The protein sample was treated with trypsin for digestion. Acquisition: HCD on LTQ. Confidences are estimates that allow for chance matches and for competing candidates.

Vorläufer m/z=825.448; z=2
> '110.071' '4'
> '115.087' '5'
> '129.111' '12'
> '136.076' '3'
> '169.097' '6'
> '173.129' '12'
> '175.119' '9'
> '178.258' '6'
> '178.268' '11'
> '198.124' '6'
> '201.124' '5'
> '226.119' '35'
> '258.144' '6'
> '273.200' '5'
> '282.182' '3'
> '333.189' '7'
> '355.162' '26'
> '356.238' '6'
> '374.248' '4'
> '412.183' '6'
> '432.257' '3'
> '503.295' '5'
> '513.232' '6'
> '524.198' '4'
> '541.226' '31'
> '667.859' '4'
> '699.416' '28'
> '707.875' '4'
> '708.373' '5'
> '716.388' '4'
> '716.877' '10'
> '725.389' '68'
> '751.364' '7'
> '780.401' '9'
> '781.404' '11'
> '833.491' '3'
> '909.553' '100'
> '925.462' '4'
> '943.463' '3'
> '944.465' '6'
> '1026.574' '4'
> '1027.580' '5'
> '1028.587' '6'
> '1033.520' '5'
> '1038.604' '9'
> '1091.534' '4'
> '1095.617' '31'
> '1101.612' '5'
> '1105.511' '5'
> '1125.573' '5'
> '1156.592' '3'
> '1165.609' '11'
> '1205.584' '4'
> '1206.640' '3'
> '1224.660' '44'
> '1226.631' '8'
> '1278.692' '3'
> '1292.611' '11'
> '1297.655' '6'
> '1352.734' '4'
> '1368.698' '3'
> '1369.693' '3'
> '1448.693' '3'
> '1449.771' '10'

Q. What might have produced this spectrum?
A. {"TVPQEGEPLPVAVTGR": "99%"}

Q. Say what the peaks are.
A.
- a2, 173.129
- y1, 175.119
- internal PQ-CO, 198.124
- b2, 201.124
- internal PQ, 226.119
- internal VTG, 258.144
- y3, 333.189
- internal PQE, 355.162
- internal PQEG, 412.183
- y4, 432.257
- y5, 503.295
- internal PQEGE, 541.226
- y13-H2O^2, 667.859
- y7, 699.416
- y14-H2O^2, 716.388
- y14-NH3^2, 716.877
- y14^2, 725.389
- y9, 909.553
- y10, 1038.604
- y11, 1095.617
- y12-H2O, 1206.640
- y12, 1224.660
- y14, 1449.771

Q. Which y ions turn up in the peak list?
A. y1, y3, y4, y5, y7, y9, y10, y11, y12 and y14.